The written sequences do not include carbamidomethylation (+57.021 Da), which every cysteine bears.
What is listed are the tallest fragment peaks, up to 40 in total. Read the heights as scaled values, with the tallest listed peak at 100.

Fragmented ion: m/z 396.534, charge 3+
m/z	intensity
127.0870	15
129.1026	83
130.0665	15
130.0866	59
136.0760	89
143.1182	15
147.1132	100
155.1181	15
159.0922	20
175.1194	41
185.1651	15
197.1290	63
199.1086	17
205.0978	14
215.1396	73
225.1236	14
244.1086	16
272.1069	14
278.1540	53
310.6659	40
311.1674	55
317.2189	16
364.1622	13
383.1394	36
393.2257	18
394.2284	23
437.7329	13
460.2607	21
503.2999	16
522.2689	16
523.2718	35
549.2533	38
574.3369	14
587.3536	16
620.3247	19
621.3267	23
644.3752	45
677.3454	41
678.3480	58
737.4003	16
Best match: SPEHYAWGIK, very strong
Explained intensity: 34%
Observed mass: 1186.580 Da
Termini: one end was not made by the enzyme
Order not fixed by the main ion series: S1-E3, G8-I9
Ion assignments:
147.1132	y1+
317.2189	y3+
503.2999	y4+
574.3369	y5+
737.4003	y6+
437.7329	y7++
129.1026	y1-H2O+
130.0866	y1-NH3+
364.1622	PEH internal
136.0760	immonium Y
159.0922	immonium W

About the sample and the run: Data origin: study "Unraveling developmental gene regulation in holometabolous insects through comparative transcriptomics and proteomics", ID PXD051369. The origin of the sample is Bombyx mori. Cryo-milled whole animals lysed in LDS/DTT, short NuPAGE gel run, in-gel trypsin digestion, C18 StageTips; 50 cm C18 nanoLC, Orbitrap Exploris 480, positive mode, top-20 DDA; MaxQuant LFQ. Sample conditions: material: whole animal; time: pupa, day 3 post-pupation; stage: pupa. Digestion: trypsin. Tandem mass spectra were obtained on Orbitrap Exploris 480 by means of HCD fragmentation.